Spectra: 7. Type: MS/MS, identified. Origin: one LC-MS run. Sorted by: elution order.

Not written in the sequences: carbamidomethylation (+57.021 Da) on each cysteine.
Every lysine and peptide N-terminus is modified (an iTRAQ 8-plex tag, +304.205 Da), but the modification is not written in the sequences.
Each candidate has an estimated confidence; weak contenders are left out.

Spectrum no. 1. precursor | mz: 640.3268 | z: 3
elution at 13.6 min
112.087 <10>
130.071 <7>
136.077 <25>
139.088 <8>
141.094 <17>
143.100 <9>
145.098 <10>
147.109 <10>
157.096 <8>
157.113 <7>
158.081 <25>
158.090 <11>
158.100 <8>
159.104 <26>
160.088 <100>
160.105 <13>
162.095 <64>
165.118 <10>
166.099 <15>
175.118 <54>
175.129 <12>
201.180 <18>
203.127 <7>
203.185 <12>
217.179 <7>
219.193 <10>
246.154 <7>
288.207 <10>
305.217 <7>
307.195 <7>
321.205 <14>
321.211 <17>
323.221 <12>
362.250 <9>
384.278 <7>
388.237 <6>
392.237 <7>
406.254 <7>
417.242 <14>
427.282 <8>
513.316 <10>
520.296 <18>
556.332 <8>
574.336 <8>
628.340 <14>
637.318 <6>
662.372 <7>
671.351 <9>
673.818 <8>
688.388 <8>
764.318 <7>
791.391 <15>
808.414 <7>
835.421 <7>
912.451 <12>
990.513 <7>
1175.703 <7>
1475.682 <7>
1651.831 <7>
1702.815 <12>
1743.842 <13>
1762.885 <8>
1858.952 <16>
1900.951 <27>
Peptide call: TNYNDRYDEIRR
Confidence: 99%
Also possible: nothing close
Molecular formula: C74[13C]7H127N26[15N]O27
Precursor error: -0.7 ppm
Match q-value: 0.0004
Neutral mass: 1917.959 Da
Residues whose order the peaks leave open: Y3-D5, R6-D8, I10-R11
Peaks accounted for: [(112.087, "immonium R-NH3"), (136.077, "immonium Y"), (158.090, "y1-NH3"), (175.118, "y1"), (406.254, "b1"), (427.282, "y3-NH3"), (520.296, "b2"), (671.351, "y5-NH3"), (673.818, "b8++"), (912.451, "b5"), (990.513, "y7-NH3"), (1475.682, "b9")]

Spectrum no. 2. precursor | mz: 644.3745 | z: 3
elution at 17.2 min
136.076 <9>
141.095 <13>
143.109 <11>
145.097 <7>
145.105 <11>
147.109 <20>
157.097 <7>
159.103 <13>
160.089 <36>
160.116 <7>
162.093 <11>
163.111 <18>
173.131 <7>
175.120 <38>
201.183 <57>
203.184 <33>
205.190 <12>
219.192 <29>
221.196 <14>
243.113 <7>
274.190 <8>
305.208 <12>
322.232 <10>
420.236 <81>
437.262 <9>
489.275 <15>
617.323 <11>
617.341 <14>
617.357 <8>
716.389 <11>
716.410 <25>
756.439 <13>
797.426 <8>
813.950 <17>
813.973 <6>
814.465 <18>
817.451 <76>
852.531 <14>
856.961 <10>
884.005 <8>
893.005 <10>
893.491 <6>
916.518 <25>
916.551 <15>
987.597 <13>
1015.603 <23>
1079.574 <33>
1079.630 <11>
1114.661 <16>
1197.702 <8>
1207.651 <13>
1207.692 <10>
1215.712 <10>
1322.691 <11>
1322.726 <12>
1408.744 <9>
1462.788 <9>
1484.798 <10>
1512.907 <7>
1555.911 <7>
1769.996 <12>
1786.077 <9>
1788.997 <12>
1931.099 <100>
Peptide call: DKYVTVQNTVR
Confidence: 99%
Also possible: nothing close
Molecular formula: C71[13C]14H143N23[15N]2O25
Precursor error: -4.2 ppm
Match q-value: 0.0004
Neutral mass: 1930.102 Da
Residues whose order the peaks leave open: N8-T9
Peaks accounted for: [(136.076, "immonium Y"), (175.120, "y1"), (274.190, "y2"), (420.236, "b1"), (489.275, "y4"), (617.341, "y5"), (716.410, "y6"), (756.439, "y10++"), (817.451, "y7"), (852.531, "b2"), (916.518, "y8"), (987.597, "a3"), (1015.603, "b3"), (1079.574, "y9"), (1114.661, "b4"), (1197.702, "b5-H2O"), (1215.712, "b5"), (1931.099, "p")]

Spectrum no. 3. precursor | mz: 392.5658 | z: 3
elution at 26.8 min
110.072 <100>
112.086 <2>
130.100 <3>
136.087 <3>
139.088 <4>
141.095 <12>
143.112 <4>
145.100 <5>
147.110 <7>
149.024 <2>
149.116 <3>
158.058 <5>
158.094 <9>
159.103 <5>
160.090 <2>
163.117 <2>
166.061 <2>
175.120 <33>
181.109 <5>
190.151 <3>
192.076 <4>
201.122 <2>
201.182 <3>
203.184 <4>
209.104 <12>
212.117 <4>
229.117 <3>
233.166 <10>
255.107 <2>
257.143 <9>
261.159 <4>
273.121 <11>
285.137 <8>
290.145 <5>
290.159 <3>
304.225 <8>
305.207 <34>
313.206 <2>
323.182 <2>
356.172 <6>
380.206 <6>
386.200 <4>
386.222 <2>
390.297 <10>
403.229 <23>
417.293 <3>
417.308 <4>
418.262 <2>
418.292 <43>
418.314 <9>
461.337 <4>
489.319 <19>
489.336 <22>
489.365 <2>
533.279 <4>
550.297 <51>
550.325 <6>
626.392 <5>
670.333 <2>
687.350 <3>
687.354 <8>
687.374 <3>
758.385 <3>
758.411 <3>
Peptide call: IAHFLDR
Confidence: 99%
Also possible: nothing close
Molecular formula: C47[13C]7H86N15[15N]O13
Precursor error: -0.8 ppm
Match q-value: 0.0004
Neutral mass: 1174.676 Da
Residues whose order the peaks leave open: none
Peaks accounted for: [(110.072, "immonium H"), (112.086, "immonium R-NH3"), (158.094, "y1-NH3"), (175.120, "y1"), (181.109, "int. AH-CO"), (201.122, "int. LD-CO"), (209.104, "int. AH"), (229.117, "int. LD"), (233.166, "int. FL-CO"), (261.159, "int. FL"), (273.121, "y2-NH3"), (290.145, "y2"), (356.172, "int. AHF"), (386.200, "y3-NH3"), (390.297, "a1"), (403.229, "y3"), (418.292, "b1"), (461.337, "a2"), (489.336, "b2"), (550.297, "y4"), (626.392, "b3"), (670.333, "y5-NH3"), (687.354, "y5"), (758.385, "y6")]

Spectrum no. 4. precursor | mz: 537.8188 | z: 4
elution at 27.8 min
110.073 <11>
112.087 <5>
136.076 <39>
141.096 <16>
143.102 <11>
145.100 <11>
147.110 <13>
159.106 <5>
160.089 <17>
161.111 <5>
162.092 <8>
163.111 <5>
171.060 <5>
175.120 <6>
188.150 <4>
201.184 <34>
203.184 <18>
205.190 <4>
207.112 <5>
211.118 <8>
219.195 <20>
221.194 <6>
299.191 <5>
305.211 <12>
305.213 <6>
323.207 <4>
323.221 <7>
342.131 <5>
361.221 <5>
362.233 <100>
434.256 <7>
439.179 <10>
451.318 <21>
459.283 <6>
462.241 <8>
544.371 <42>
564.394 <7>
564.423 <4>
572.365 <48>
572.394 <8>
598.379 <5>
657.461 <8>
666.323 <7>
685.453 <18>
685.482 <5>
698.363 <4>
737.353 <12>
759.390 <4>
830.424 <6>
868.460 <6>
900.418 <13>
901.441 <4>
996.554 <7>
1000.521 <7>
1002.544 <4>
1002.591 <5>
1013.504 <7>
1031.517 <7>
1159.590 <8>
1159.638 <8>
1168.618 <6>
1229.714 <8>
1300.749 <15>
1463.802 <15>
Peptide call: GPLLYAARPPEDLK
Confidence: 99%
Also possible: nothing close
Molecular formula: C85[13C]14H162N24[15N]2O26
Precursor error: -4.8 ppm
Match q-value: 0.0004
Neutral mass: 2147.246 Da
Residues whose order the peaks leave open: A7-R8, P9-D12
Peaks accounted for: [(112.087, "immonium R-NH3"), (136.076, "immonium Y"), (305.213, "intact tag"), (342.131, "int. PED"), (362.233, "b1"), (434.256, "y9+++"), (439.179, "int. PPED"), (451.318, "y1"), (459.283, "b2"), (544.371, "a3"), (564.394, "y2"), (572.365, "b3"), (657.461, "a4"), (685.453, "b4"), (1002.591, "y6"), (1229.714, "y8"), (1300.749, "y9"), (1463.802, "y10")]

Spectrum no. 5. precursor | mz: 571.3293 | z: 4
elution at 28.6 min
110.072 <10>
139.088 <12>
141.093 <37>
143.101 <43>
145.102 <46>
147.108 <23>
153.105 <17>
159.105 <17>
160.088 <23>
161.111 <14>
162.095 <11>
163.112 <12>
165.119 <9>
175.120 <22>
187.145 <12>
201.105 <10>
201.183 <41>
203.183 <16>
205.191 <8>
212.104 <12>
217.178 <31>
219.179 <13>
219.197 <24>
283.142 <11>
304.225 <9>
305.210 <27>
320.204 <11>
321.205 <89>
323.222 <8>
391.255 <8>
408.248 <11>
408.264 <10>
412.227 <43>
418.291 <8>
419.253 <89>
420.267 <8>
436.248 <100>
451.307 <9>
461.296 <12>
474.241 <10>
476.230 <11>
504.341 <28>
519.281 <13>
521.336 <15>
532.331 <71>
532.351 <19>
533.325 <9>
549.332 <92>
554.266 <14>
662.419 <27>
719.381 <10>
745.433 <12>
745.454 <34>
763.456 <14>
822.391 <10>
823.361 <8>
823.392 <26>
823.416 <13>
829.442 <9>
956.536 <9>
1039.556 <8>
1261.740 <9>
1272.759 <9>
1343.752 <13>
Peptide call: NLPMSVTDIVKPGM(+15.99)R
Confidence: 85%
Also possible: nothing close
Molecular formula: C85[13C]14H172N26[15N]2O28S2
Precursor error: +5.8 ppm
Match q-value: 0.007
Neutral mass: 2281.288 Da
Residues whose order the peaks leave open: P3-K11, P12-M14
Peaks accounted for: [(175.120, "y1"), (391.255, "a1"), (419.253, "b1"), (476.230, "y4"), (504.341, "a2"), (532.331, "b2"), (829.442, "b5-H2O"), (1272.759, "y9-CH4SO")]

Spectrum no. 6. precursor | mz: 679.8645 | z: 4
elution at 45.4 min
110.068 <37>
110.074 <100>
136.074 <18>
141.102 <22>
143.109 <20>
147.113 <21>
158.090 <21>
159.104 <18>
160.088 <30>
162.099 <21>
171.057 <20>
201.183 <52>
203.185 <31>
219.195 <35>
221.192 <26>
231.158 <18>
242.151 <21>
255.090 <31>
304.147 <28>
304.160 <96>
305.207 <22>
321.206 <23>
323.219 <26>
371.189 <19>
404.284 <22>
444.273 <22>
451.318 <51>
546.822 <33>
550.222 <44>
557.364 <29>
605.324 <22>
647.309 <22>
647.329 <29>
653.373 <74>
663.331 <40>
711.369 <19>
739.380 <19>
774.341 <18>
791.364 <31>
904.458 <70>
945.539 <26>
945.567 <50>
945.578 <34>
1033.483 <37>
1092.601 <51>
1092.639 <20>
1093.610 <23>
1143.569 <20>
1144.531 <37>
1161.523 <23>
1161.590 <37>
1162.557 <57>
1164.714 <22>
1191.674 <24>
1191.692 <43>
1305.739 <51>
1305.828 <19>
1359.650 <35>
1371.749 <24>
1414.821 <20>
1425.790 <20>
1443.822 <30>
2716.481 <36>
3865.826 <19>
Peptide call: RLLEEFVNHIQELQIMDER
Confidence: 99%
Also possible: nothing close
Molecular formula: C112[13C]7H194N33[15N]O36S
Precursor error: -1.2 ppm
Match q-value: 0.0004
Neutral mass: 2715.429 Da
Residues whose order the peaks leave open: L2-E5, H9-Q11, Q14-I15, M16-D17, E18-R19
Peaks accounted for: [(110.074, "immonium H"), (158.090, "y1-NH3"), (231.158, "b1++"), (304.160, "y2"), (371.189, "int. IQE"), (546.822, "b6++"), (550.222, "y4"), (557.364, "b2-NH3"), (653.373, "b8++"), (774.341, "y6-NH3"), (791.364, "y6"), (904.458, "y7"), (945.567, "b5"), (1033.483, "y8"), (1092.639, "b6"), (1144.531, "y9-NH3"), (1191.692, "b7"), (1305.739, "b8"), (1425.790, "b9-NH3")]

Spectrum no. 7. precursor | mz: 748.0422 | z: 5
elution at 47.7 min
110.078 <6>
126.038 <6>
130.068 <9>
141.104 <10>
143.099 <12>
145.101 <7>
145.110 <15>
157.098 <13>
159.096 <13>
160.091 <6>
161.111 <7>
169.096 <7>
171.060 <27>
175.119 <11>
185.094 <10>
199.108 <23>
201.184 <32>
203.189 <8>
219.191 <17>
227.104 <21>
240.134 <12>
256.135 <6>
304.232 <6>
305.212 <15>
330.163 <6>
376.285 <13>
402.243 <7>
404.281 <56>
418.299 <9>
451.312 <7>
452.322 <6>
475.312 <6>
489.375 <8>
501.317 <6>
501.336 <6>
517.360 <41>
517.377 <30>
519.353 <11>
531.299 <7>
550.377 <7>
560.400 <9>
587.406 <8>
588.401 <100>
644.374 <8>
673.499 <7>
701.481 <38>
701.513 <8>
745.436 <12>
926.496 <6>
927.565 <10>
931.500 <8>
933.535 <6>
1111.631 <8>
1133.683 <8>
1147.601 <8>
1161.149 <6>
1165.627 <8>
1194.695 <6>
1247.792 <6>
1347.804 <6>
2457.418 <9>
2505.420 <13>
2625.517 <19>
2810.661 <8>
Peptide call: VLALPEPSPAAPTLRSELELTLGKLEQVR
Confidence: 90%
Also possible: nothing close
Molecular formula: C154[13C]14H287N43[15N]2O49
Precursor error: -0.4 ppm
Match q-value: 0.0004
Neutral mass: 3735.175 Da
Residues whose order the peaks leave open: P5-E6, P7-S8, P9-A10, A11-L20, T21-L22, G23-K24, Q27-V28
Peaks accounted for: [(169.096, "int. PA"), (175.119, "y1"), (199.108, "int. PT"), (240.134, "int. PAA"), (305.212, "intact tag"), (330.163, "int. SEL"), (376.285, "a1"), (402.243, "y3"), (404.281, "b1"), (489.375, "a2"), (517.360, "b2"), (531.299, "y4"), (560.400, "a3"), (588.401, "b3"), (644.374, "y5"), (701.481, "b4"), (927.565, "b6"), (1111.631, "y28+++"), (1133.683, "y7"), (1347.804, "y9"), (2457.418, "y19"), (2625.517, "y21")]

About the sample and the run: The biological material was derived from Mus musculus. The sample: material: cultured fibroblast cells; time: 24 h treatment; medium: DMEM with 10% fetal bovine serum; mixed in run: normal NIH-3T3 and Ras-transformed NIH-3T3 cells treated with vehicle (DMSO), geldanamycin, PU-H71 or pochoxime A. The proteins were cleaved with trypsin. Instrument of acquisition: TripleTOF 5600.